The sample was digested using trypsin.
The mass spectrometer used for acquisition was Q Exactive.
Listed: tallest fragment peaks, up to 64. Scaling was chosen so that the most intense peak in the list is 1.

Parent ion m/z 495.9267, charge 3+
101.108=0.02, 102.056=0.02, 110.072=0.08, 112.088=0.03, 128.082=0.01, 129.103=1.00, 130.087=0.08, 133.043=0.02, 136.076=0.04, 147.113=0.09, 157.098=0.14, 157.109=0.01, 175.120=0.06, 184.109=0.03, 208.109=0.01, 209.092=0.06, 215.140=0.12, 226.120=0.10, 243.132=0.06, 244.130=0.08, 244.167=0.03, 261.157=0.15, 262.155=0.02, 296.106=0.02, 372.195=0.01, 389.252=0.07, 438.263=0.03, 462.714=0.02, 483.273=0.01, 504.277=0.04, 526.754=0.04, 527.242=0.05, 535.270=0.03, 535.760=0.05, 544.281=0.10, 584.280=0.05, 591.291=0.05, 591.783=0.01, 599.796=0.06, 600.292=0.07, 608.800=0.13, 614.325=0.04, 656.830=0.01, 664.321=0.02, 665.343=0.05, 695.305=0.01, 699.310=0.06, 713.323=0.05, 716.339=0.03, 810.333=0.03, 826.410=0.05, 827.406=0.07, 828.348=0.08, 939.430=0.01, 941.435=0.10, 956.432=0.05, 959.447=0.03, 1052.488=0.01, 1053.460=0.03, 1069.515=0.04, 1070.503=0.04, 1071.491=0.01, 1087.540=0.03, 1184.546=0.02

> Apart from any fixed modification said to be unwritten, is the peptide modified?
No, none to report.

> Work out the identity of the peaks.
147.113 y1; 261.157 y2; 389.252 y3; 504.277 y4; 1087.540 y9; 544.281 y9²⁺; 608.800 y10²⁺; 665.343 y11²⁺; 157.098 b2; 614.325 b6; 130.087 y1-NH3; 244.130 y2-NH3; 535.270 y9-H2O²⁺; 535.760 y9-NH3²⁺; 599.796 y10-H2O²⁺; 600.292 y10-NH3²⁺; 656.830 y11-NH3²⁺; 129.103 a2; 101.108 imm. K; 102.056 imm. E; 112.088 imm. R-NH3

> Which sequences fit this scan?
GVIETNRPDDKNK (99%)

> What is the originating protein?
Proteasome regulatory particle (rpn-7, Q7RZ97), residues 449 to 461.

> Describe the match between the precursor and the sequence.
0.0 ppm, based on a calculated m/z of 495.9267.

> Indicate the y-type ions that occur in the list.
y1, y2, y3, y4, y9, y10 and y11.

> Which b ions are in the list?
b2 and b6.